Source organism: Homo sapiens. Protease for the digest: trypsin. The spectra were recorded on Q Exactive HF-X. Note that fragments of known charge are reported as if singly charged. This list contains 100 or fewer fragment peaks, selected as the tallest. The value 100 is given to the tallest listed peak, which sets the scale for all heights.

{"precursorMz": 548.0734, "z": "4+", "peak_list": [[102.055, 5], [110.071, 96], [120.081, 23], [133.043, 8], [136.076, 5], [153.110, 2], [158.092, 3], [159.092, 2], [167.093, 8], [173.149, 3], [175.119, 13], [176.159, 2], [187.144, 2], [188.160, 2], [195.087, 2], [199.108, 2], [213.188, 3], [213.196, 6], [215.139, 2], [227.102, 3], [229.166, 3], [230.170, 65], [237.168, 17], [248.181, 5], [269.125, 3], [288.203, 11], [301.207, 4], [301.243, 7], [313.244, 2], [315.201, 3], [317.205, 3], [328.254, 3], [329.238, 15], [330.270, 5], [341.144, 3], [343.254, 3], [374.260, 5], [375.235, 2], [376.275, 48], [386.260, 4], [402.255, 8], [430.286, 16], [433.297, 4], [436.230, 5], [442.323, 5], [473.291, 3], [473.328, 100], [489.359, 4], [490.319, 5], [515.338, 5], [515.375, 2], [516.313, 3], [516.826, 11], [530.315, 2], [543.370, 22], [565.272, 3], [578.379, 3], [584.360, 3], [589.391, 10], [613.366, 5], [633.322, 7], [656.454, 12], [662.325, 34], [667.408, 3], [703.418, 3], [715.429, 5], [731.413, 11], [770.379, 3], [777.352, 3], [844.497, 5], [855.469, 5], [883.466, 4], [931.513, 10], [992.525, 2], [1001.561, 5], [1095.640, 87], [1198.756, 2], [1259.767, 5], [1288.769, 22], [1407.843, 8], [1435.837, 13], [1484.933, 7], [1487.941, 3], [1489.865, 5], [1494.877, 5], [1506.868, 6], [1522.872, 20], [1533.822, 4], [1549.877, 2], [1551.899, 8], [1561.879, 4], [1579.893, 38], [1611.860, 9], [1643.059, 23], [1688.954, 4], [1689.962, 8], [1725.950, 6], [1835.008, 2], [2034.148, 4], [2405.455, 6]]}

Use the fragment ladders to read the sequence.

Precursor neutral mass is 2188.264 Da (m/z 548.0734, charge state 4+).

Take water plus a proton (19.018) as the start and read the y series from the C-terminus:
y1 376.275: +357.257 = K(+229.16)
y2 473.328: +97.053 = P
y4 667.408: +194.080 = tentatively G + H, order unknown
y(n) 1533.822: +866.414 = a gap of unknown composition
Gap from the last y ion to MH+: 655.45 = a gap of unknown composition

b ions: N-terminus first, starting mass one proton (1.007):
b1 329.238: +328.231 = V with the terminal +229.16
b2 430.286: +101.048 = T
b3 543.370: +113.084 = L/I
b4 656.454: +113.084 = L/I
b6 931.513: +275.059 = tentatively C(+57.02) + D, order unknown
b7 1288.769: +357.256 = K(+229.16)
b8 1435.837: +147.068 = F
b9 1522.872: +87.035 = S
b10 1579.893: +57.021 = G
From: last b ion; to: whole peptide (MH+ - H2O); difference: 591.37 = a gap of unknown composition

Given the precursor mass, the b ion at 1579.893 and the y ion at 473.328 break bonds that are 137.06 apart: H

Together the steps give [TMT6plex]-VTLL(275.059 Da)K[TMT6plex]FSGHPK[TMT6plex], with each open stretch written as its mass. I and L are not distinguished.

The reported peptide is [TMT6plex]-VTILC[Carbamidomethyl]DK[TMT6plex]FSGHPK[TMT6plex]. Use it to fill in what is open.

275.059 = C[Carbamidomethyl]D (calculated 275.058)
The peptide's calculated mass is 2188.265 Da.

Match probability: 99%
Peak identities: H immonium (110.071) | F immonium (120.081) | C(cam) immonium (133.043) | int(GH-CO) (167.093) | int(TI-CO) (187.144) | int(GH) (195.087) | int(TI) (215.139) | intact tag (230.170) | y2++ (237.168) | a1 (301.243) | b1 (329.238) | y1 (376.275) | b2 (430.286) | int(DK[TMT6plex]) (473.291) | y2 (473.328) | a3 (515.375) | b3 (543.370) | int(C[Carbamidomethyl]DK[TMT6plex]) (633.322) | b4 (656.454) | y4 (667.408) | b6 (931.513) | b7 (1288.769) | a8 (1407.843) | b8 (1435.837) | a9 (1494.877) | b9 (1522.872) | y9 (1533.822) | a10 (1551.899) | b10-H2O (1561.879) | b10 (1579.893)